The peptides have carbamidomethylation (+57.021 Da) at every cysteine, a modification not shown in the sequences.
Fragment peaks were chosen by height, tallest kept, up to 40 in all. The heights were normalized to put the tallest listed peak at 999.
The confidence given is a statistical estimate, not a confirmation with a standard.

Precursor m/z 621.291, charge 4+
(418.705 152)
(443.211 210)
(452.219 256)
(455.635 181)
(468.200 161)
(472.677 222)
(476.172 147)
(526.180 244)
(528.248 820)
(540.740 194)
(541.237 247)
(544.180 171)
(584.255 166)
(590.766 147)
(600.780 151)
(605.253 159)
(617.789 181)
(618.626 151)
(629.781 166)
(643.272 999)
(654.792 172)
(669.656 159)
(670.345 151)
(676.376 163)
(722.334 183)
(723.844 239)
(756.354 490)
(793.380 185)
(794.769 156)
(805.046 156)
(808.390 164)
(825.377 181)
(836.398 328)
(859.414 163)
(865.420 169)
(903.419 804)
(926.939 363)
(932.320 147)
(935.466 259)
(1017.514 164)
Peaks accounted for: [(528.248, "y4"), (643.272, "y5 +D"), (756.354, "y6 +L"), (903.419, "y7 +F"), (452.219, "y7(2+)"), (926.939, "y16(2+)"), (443.211, "y7-H2O(2+)"), (600.780, "y10-H2O(2+)"), (722.334, "y12-NH3(2+)"), (468.200, "CGIH internal")]
Peptide: AEVCGIHTGPLEDSLFLDHSER
How sure: 60%
Alternative assignments: anything else - 40%

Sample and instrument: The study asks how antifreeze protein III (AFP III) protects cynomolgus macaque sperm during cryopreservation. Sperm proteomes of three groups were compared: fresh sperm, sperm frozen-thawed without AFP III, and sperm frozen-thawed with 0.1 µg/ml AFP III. The sample: organism: Macaca fascicularis; material: sperm. The peptides result from digestion with trypsin. Note that the instrument was timsTOF Pro.